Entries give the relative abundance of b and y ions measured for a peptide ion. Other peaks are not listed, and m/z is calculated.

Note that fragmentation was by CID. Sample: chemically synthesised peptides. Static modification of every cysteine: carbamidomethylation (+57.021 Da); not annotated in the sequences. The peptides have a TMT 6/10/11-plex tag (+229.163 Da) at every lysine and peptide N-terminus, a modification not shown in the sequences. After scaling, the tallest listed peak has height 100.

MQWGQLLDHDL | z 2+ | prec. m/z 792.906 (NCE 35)
361.211 <2.00>(b1) 384.188 <10.00>(y3) 489.269 <6.00>(b2) 499.215 <8.00>(y4)
548.775 <12.00>(y9++) 612.299 <6.00>(y5) 669.845 <40.99>(b9++) 675.349 <7.00>(b3)
725.383 <6.00>(y6) 727.358 <100.00>(b10++) 732.370 <4.00>(b4) 860.429 <17.00>(b5)
910.463 <4.00>(y8) 973.513 <21.00>(b6) 1086.597 <30.00>(b7) 1096.542 <3.00>(y9)
1201.624 <38.99>(b8) 1224.601 <2.00>(y10)

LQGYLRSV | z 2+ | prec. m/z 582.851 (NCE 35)
205.118 <5.00>(y2) 343.254 <22.00>(b1) 361.219 <3.00>(y3) 471.313 <23.00>(b2)
474.303 <10.00>(y4) 480.795 <100.00>(b6++) 524.311 <52.98>(b7++) 528.334 <11.00>(b3)
637.367 <6.00>(y5) 691.398 <36.01>(b4) 694.388 <21.00>(y6) 804.482 <31.01>(b5)
822.447 <39.99>(y7)

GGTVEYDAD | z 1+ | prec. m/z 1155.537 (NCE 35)
445.261 <7.00>(b3) 544.329 <11.00>(b4) 673.372 <29.00>(b5) 836.435 <15.00>(b6)
951.462 <100.00>(b7) 1022.499 <27.00>(b8)

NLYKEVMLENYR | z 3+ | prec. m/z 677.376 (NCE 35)
338.182 <2.86>(y2) 344.213 <17.14>(b1) 452.225 <31.42>(y3) 457.297 <14.28>(b2)
489.313 <22.85>(b4++) 553.834 <100.00>(b5++) 581.268 <11.43>(y4) 603.368 <79.98>(b6++)
620.361 <11.43>(b3) 668.889 <39.99>(b7++) 694.352 <11.43>(y5) 705.884 <17.14>(y9++)
725.431 <45.70>(b8++) 787.416 <45.70>(y10++) 789.952 <91.41>(b9++) 825.392 <31.42>(y6)
843.958 <51.42>(y11++) 846.973 <68.55>(b10++) 924.461 <25.71>(y7) 928.505 <34.28>(b11++)
1053.503 <8.57>(y8)

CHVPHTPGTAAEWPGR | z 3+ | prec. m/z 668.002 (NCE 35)
232.140 <3.23>(y2) 258.140 <1.61>(y4++) 313.668 <4.84>(b3++) 322.661 <3.23>(y5++)
329.193 <6.45>(y3) 358.180 <4.84>(y6++) 362.194 <4.84>(b4++) 390.201 <6.45>(b1)
393.698 <1.61>(y7++) 430.724 <20.97>(b5++) 444.222 <4.84>(y8++) 472.733 <33.86>(y9++)
481.247 <20.97>(b6++) 515.273 <27.42>(y4) 521.259 <32.25>(y10++) 527.260 <29.03>(b2)
529.774 <11.29>(b7++) 558.285 <25.81>(b8++) 571.783 <14.51>(y11++) 626.328 <100.00>(b3)
640.313 <66.11>(y12++) 644.315 <25.81>(y5) 679.845 <20.97>(b11++) 688.839 <16.13>(y13++)
715.352 <16.13>(y6) 723.381 <8.06>(b4) 738.373 <8.06>(y14++) 744.367 <19.36>(b12++)
786.389 <20.97>(y7) 806.903 <8.06>(y15++) 837.406 <25.81>(b13++) 860.440 <11.29>(b5)
885.933 <24.19>(b14++) 887.437 <17.74>(y8) 914.444 <25.81>(b15++) 944.458 <11.29>(y9)
961.488 <8.06>(b6) 1041.511 <46.78>(y10) 1058.540 <3.23>(b7) 1115.562 <4.84>(b8)
1142.559 <6.45>(y11)